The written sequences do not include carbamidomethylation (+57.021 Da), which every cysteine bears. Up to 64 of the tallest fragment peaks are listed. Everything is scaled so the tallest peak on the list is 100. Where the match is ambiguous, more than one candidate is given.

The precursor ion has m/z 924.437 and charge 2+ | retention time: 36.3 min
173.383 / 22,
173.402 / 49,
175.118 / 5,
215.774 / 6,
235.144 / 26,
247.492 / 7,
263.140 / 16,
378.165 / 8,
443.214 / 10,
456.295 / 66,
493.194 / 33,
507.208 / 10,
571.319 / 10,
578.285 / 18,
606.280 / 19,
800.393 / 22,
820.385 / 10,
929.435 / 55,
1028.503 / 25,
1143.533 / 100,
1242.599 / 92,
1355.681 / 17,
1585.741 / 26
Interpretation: YVDDIVDVENDDPALR
ID confidence: high, 99%
Mods: none | Molecular formula: C79H122N20O31 | Calculated monoisotopic mass: 1846.8585 Da | Matched intensity: 86% | Bonds covered: 11 of 15 | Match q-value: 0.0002 | Protein: All-trans-phytoene synthase (crtB, A0A0D8FX05) | Protein positions: 49-64 | Species: Ferrimicrobium acidiphilum
Marked peaks: 175.118 [y1 +R] | 456.295 [y4 +PAL] | 571.319 [y5 +D] | 800.393 [y7 +ND] | 929.435 [y8 +E] | 1028.503 [y9 +V] | 1143.533 [y10 +D] | 1242.599 [y11 +V] | 1355.681 [y12 +I] | 1585.741 [y14 +DD] | 263.140 [b2 +YV] | 378.165 [b3 +D] | 493.194 [b4 +D] | 606.280 [b5 +I] | 820.385 [b7 +VD] | 235.144 [a2] | 578.285 [a5] | 443.214 [internal VDDI]

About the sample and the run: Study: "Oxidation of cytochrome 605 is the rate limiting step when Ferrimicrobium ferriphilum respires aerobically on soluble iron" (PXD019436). The sample comes from Ferrimicrobium acidiphilum DSM 19497. Conditions of this sample: run type: fraction series; strain: DSM 19497; material: cells; fraction: basic reverse phase fraction 03. Digested with trypsin. Fragmentation was carried out by HCD, with Orbitrap Fusion as the instrument.